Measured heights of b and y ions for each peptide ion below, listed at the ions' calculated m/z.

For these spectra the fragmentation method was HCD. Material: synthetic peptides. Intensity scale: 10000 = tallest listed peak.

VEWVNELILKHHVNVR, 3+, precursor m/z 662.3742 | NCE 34
761.417 : 10000 (y6); 736.428 : 7168 (y12²⁺); 624.358 : 6450 (y5); 229.118 : 5610 (b2); 1002.596 : 5229 (y8); 785.962 : 5000 (y13²⁺); 889.511 : 4900 (y7); 879.002 : 4285 (y14²⁺);
175.119 : 3401 (y1); 1115.680 : 2886 (y9); 487.299 : 2346 (y4); 614.885 : 2335 (y10²⁺); 415.198 : 2258 (b3); 381.212 : 1876 (y6²⁺); 388.230 : 1711 (y3); 558.343 : 1693 (y9²⁺);
501.801 : 1531 (y8²⁺); 679.407 : 1442 (y11²⁺); 943.523 : 1285 (y15²⁺); 312.682 : 884 (y5²⁺); 1228.764 : 876 (y10); 1471.849 : 817 (y12); 445.259 : 695 (y7²⁺); 274.187 : 540 (y2);
1357.806 : 406 (y11); 856.468 : 362 (b14²⁺)

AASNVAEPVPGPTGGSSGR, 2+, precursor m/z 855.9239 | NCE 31
1068.543 : 10000 (y12); 872.422 : 8101 (y10); 1268.623 : 3499 (y14); 1197.586 : 2048 (y13); 443.225 : 1644 (b5); 643.305 : 1003 (b7); 514.262 : 865 (b6); 839.426 : 694 (b9);
436.715 : 645 (y10²⁺); 344.156 : 589 (b4); 971.490 : 427 (y11); 775.369 : 351 (y9); 175.119 : 311 (y1); 1367.691 : 235 (y15); 143.081 : 205 (b2); 319.172 : 169 (y3)

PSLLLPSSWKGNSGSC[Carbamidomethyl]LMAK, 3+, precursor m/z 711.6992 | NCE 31
805.377 : 10000 (y15²⁺); 298.176 : 7729 (b3); 411.260 : 7026 (b4); 185.092 : 5347 (b2); 1024.455 : 3169 (y10); 147.113 : 2715 (y1); 524.344 : 2490 (b5); 861.919 : 1881 (y16²⁺);
218.150 : 1846 (y2); 349.190 : 1432 (y3); 853.391 : 1165 (y8); 1152.550 : 984 (y11); 918.461 : 909 (y17²⁺); 576.779 : 889 (y11²⁺); 1018.519 : 798 (y19²⁺); 766.359 : 684 (y7);
669.818 : 665 (y12²⁺); 622.305 : 630 (y5); 756.850 : 437 (y14²⁺); 975.003 : 370 (y18²⁺); 462.274 : 322 (y4)

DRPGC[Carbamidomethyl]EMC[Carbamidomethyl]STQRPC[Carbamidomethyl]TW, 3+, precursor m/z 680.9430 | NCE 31
739.800 : 10000 (b12²⁺); 715.283 : 8726 (b6); 205.097 : 8232 (y1); 847.388 : 6689 (y6); 846.323 : 4434 (b7); 868.342 : 4341 (b14²⁺); 918.866 : 3735 (b15²⁺); 1035.468 : 3579 (y8);
272.135 : 3186 (b2); 306.145 : 3088 (y2); 719.329 : 2847 (y5); 1195.498 : 2808 (y9); 563.228 : 2360 (y4); 948.436 : 2263 (y7); 503.681 : 2186 (b8²⁺)

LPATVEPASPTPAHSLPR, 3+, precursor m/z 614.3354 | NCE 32
615.833 : 10000 (y12²⁺); 777.437 : 8911 (y7); 389.222 : 8330 (y7²⁺); 211.144 : 6846 (b2); 975.537 : 5557 (y9); 472.288 : 3442 (y4); 680.354 : 3223 (y13²⁺); 531.788 : 3206 (y10²⁺);
611.340 : 3206 (b6); 175.119 : 3140 (y1); 305.177 : 2729 (y5²⁺); 282.181 : 2700 (b3); 1230.659 : 2651 (y12); 488.272 : 2231 (y9²⁺); 780.412 : 1978 (y15²⁺); 864.457 : 1967 (y17²⁺);
272.172 : 1876 (y2); 779.430 : 1691 (b8); 567.307 : 1672 (y11²⁺); 482.297 : 1576 (b5); 383.229 : 1271 (b4)